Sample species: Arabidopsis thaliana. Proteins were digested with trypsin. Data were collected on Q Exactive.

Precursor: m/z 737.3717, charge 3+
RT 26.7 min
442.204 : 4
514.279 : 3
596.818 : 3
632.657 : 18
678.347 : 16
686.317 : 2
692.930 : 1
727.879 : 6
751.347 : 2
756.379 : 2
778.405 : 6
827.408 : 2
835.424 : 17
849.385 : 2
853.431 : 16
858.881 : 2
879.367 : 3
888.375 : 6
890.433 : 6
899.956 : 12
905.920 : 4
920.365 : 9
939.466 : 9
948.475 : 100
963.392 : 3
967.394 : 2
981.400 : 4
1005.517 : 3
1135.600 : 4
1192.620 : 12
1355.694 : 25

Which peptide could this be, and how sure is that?
SNLPENTVYGGPKPQNPNQR
Probability correct: 0.99

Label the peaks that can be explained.
y4+ at 514.279 | y6+ +QN at 756.379 | y7+ +P at 853.431 | y10+ +GPK at 1135.600 | y11+ +G at 1192.620 | y11++ at 596.818 | y12+ +Y at 1355.694 | y12++ at 678.347 | y14++ +TV at 778.405 | y15++ +N at 835.424 | y16++ +E at 899.956 | y17++ +P at 948.475 | y17+++ at 632.657 | b14++ at 727.879 | y17-H2O++ at 939.466